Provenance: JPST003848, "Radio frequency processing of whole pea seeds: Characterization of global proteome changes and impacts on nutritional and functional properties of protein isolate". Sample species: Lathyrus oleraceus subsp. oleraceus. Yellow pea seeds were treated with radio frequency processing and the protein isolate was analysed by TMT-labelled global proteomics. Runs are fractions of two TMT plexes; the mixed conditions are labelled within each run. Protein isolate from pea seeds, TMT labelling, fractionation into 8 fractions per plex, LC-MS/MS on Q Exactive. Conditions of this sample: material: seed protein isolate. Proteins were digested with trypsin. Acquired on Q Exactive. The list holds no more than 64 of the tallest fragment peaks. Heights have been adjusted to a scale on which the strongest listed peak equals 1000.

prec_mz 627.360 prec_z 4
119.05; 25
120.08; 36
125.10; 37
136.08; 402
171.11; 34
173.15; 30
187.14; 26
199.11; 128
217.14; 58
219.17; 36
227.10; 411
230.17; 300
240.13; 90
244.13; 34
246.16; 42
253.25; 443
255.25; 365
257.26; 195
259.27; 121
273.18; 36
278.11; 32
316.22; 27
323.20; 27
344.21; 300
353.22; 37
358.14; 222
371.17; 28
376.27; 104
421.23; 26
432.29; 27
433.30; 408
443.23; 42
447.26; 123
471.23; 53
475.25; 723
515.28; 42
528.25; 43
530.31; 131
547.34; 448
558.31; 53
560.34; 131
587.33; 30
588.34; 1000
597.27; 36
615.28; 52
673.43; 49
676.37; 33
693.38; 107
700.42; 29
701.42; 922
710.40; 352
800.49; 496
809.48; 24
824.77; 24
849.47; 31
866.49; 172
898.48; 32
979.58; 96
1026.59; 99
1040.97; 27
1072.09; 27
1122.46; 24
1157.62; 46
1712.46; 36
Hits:
* [TMT6plex]-NMIIVPEMIGSIIGVYNGK[TMT6plex] - 0.99
PTMs: a TMT 6/10/11-plex tag on the N-terminus and a TMT 6/10/11-plex tag on K19; Measured neutral mass: 2505.411 Da; Order not fixed by the main ion series: P6-E7, I9-I12
Fragment ions: 136.08 = immonium Y, 171.11 = internal-IG, 199.11 = internal-PE-CO, 227.10 = internal-PE, 230.17 = intact tag, 278.11 = internal-YN, 316.22 = a1, 344.21 = b1, 358.14 = internal-PEM, 376.27 = y1, 433.30 = y2, 447.26 = a2, 471.23 = internal-PEMI, 475.25 = b2, 528.25 = internal-PEMIG, 530.31 = y3-NH3, 547.34 = y3, 560.34 = a3, 588.34 = b3, 615.28 = internal-PEMIGS, 673.43 = a4, 693.38 = y4-NH3, 701.42 = b4, 710.40 = y4, 800.49 = b5, 809.48 = y5, 849.47 = y6-NH3, 866.49 = y6, 979.58 = y7, 1026.59 = b7, 1157.62 = b8